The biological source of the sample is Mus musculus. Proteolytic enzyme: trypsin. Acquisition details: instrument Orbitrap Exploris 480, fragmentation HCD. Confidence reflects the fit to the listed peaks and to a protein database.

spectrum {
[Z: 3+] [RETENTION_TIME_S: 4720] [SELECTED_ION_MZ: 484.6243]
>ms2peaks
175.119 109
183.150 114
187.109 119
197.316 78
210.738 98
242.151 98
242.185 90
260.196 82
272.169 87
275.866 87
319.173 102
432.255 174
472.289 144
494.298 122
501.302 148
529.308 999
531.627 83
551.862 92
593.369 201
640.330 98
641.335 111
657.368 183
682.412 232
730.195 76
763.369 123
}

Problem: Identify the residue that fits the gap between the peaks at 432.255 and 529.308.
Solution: Taking the difference yields 97.053, in agreement with proline (P), residue mass 97.053.

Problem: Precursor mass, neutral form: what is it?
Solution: The value is 1450.851 Da, the product of (m/z − 1.00728) and 3.

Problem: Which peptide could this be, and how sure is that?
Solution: {"TEKPLILQPLGSR": "99%"}

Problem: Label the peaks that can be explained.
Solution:
m/z 175.12: y1
m/z 242.15: int. LQ
m/z 319.17: y3
m/z 432.26: y4
m/z 529.31: y5
m/z 657.37: y6
m/z 682.41: b6

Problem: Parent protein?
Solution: CD2-associated protein (Cd2ap, Q9JLQ0), residues 241 to 253.

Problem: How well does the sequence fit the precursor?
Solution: Computed m/z 484.6242, giving +0.2 ppm error.